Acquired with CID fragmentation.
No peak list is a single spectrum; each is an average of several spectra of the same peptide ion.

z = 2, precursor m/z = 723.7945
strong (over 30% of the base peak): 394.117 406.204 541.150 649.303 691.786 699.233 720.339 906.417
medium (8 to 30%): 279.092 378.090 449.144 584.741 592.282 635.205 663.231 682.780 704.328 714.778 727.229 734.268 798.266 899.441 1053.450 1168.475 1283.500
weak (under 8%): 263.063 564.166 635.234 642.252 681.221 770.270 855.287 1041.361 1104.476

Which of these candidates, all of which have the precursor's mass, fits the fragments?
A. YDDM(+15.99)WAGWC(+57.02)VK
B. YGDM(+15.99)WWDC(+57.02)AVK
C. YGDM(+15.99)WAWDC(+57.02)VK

Candidate A: YDDM(+15.99)WAGWC(+57.02)VK. How many b and y ions match? 17 for A, 4 for B and 4 for C.

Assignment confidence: firm
Labelled peaks: internal DM(+15.99) 263.06, b2 279.09, internal DDM(+15.99) 378.09, b3 394.12, y3 406.20, internal DM(+15.99)W 449.14, b4 541.15, internal DDM(+15.99)W 564.17, y9 2+ 584.74, y4 592.28, y10 2+ 642.25, y5 649.30, b5-CH4SO 663.23, precursor-CH4SO 2+ 691.79, a5 699.23, precursor-H2O 2+ 714.78, y6 720.34, b5 727.23, b6-CH4SO 734.27, a6 770.27, b6 798.27, b7 855.29, y7 906.42, b8 1041.36, y8 1053.45, y9-CH4SO 1104.48, y9 1168.48, y10 1283.50